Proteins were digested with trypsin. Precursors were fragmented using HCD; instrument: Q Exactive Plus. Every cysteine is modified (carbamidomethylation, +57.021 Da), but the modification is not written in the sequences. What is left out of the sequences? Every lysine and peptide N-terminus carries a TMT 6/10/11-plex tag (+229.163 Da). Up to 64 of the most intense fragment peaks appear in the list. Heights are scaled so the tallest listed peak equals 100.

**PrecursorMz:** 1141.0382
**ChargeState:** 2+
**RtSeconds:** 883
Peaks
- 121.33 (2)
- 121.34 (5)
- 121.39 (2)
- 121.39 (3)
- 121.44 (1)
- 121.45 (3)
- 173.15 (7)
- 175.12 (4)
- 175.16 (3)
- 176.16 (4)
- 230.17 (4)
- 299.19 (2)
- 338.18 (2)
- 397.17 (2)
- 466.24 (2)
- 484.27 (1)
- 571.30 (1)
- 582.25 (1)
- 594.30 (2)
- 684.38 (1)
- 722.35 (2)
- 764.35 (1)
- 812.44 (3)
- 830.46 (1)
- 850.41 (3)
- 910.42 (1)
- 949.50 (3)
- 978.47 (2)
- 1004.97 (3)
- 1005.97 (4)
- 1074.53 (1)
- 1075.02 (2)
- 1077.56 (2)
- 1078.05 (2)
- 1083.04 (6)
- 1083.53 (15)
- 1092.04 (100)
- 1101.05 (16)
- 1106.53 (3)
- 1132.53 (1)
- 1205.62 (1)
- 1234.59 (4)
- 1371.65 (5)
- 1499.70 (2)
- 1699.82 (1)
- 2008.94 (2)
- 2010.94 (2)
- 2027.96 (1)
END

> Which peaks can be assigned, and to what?
175.12 [y1 +R]; 338.18 [y2 +Y]; 466.24 [y3 +Q]; 594.30 [y4 +Q]; 722.35 [y5 +Q]; 850.41 [y6 +Q]; 978.47 [y7 +Q]; 1106.53 [y8 +Q]; 1234.59 [y9 +Q]; 1371.65 [y10 +H]; 1499.70 [y11 +Q]; 1699.82 [y13 +SL]; 397.17 [b1 +S(+79.97)]; 582.25 [b3 +GQ]; 910.42 [b6 +SLQ]; 484.27 [b3-H3PO4]; 571.30 [b4-H3PO4]; 684.38 [b5-H3PO4]; 764.35 [b5-H2O]; 812.44 [b6-H3PO4]; 949.50 [b7-H3PO4]; 1077.56 [b8-H3PO4]; 1205.62 [b9-H3PO4]; 1092.04 [p-H3PO4++]; 1132.53 [p-NH3++]; 230.17 [cleaved tag]

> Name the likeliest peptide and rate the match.
S(+79.97)GQSLQHQQQQQQQYR
Chance of being right: 99%
Next best: n/a

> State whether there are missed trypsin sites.
None were missed.

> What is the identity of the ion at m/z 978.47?
What appears at m/z 978.47 is y7, namely the last 7 residues (QQQQQYR), charge 1+.

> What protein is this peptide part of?
Eukaryotic translation initiation factor 4 gamma 1-like isoform X1 (eif4g1b, A0AC58HE06), residues 760 to 775.

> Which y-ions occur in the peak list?
y1, y2, y3, y4, y5, y6, y7, y8, y9, y10, y11 and y13.